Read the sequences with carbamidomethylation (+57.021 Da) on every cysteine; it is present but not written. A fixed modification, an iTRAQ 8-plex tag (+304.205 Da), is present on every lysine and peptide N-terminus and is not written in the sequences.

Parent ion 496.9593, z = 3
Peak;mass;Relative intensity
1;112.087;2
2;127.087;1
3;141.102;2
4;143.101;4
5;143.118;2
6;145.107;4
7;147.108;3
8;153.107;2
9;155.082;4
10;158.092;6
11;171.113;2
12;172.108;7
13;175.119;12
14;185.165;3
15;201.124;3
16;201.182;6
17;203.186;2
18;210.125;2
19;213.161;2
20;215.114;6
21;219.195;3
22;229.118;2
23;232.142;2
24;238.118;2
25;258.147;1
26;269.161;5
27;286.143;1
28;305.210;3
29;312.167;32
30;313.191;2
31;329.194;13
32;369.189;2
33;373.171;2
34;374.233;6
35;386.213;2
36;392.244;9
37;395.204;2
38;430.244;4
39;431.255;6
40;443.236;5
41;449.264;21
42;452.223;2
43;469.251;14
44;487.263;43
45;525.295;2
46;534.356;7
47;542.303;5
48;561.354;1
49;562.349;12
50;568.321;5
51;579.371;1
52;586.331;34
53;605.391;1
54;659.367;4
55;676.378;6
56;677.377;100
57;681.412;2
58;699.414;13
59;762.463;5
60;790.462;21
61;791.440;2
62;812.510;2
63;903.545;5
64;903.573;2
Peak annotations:
y1	175.119
y2	232.142
y3	329.194
y4	430.244
y5	487.263
y6	586.331
y7	699.414
b1	392.244
b2	449.264
b3	562.349
b4	677.377
b5	790.462
b6	903.545
y1-NH3	158.092
y2-NH3	215.114
y3-NH3	312.167
y5-H2O	469.251
y6-H2O	568.321
y7-H2O	681.412
b2-H2O	431.255
b4-H2O	659.367
a3	534.356
a5	762.463
int PG-CO	127.087
int GI-CO	143.118
int PG	155.082
int GI	171.113
int LV-CO	185.165
int ID-CO	201.124
int LV	213.161
int ID	229.118
int VGT	258.147
immonium R-NH3	112.087
intact tag	305.210
Proposed peptide: SGIDILVGTPGR
Certainty: 0.99
Mods: only the fixed ones; Monoisotopic mass: 1487.8614 Da; Error: -3.6 ppm; Explained intensity: 82%; Backbone bonds with an ion: 11 of 11; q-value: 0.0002; Organism: Mus musculus

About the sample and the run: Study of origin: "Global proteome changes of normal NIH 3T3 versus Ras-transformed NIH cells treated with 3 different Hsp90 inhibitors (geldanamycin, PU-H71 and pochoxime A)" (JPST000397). Sampled organism(s): Mus musculus. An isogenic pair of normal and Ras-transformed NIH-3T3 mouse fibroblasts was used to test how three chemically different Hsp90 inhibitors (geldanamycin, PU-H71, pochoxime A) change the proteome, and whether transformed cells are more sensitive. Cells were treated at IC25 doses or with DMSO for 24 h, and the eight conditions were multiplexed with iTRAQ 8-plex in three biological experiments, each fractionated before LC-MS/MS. Cell pellets after 24 h inhibitor or DMSO treatment; tryptic digestion, iTRAQ 8-plex labelling, peptide fractionation, LC-MS/MS on TripleTOF 5600, quantification with ProteinPilot. Sample conditions: material: cultured fibroblast cells; time: 24 h treatment; medium: DMEM with 10% fetal bovine serum; mixed in run: normal NIH-3T3 and Ras-transformed NIH-3T3 cells treated with vehicle (DMSO), geldanamycin, PU-H71 or pochoxime A. Proteins were digested with trypsin. Run on TripleTOF 5600.